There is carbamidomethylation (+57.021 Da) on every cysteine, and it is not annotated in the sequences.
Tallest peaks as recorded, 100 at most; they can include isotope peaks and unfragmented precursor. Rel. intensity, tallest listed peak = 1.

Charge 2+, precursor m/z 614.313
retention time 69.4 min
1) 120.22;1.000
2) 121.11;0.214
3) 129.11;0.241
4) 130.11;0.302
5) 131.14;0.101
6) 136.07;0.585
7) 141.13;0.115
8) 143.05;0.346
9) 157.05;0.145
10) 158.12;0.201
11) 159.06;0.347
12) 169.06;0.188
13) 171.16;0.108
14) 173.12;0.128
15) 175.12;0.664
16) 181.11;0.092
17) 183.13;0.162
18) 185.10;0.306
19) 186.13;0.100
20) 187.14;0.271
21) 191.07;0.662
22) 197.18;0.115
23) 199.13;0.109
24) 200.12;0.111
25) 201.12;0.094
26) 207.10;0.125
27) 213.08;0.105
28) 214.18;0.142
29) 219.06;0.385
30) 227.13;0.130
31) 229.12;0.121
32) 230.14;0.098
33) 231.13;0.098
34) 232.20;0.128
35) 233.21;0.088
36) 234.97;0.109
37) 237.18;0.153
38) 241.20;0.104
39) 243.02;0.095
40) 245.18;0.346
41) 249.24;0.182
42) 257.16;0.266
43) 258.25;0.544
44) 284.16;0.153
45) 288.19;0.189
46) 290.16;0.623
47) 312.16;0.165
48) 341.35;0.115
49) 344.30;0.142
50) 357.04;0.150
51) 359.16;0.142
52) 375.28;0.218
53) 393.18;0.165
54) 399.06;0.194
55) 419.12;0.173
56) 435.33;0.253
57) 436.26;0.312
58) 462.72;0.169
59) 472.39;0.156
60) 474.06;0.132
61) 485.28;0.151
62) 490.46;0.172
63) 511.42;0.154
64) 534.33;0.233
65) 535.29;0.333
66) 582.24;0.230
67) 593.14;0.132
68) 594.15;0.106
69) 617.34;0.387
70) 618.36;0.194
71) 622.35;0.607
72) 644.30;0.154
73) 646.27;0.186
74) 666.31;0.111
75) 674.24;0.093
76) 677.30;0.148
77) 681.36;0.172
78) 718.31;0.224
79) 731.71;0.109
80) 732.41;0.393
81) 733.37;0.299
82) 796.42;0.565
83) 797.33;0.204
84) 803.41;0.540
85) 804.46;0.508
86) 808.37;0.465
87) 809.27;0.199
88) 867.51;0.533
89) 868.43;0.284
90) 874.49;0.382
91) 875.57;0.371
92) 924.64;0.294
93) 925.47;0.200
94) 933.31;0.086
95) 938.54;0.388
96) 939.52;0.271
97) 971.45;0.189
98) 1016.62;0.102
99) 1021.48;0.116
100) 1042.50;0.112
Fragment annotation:
mz,ion
175.12,y1 +R
288.19,y2 +L
435.33,y3 +F
534.33,y4 +V
681.36,y5 +M[Oxidation]
341.35,y5²⁺
796.42,y6 +D
867.51,y7 +A
938.54,y8 +A
143.05,b2 +AA
290.16,b3 +F
158.12,y1-NH3
120.22,imm F
797.33,y6 M+1
868.43,y7 M+1
939.52,y8 M+1
Putative IDs:
1. AAFAADM[Oxidation]VFLR - 99%
Modifications: oxidation on M7
Calculated mass: 1226.6118 Da
Intensity explained: 25%

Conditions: This sample is of Mycolicibacterium smegmatis origin. Conditions of this sample: material: whole cells; medium: Middlebrook 7H9; time: mid-exponential phase (OD600 0.8); genotype: nagA deletion mutant. Digestion enzyme: trypsin. Spectrometer: Orbitrap Fusion. MS2 resolution: low (0.5 m/z tolerance).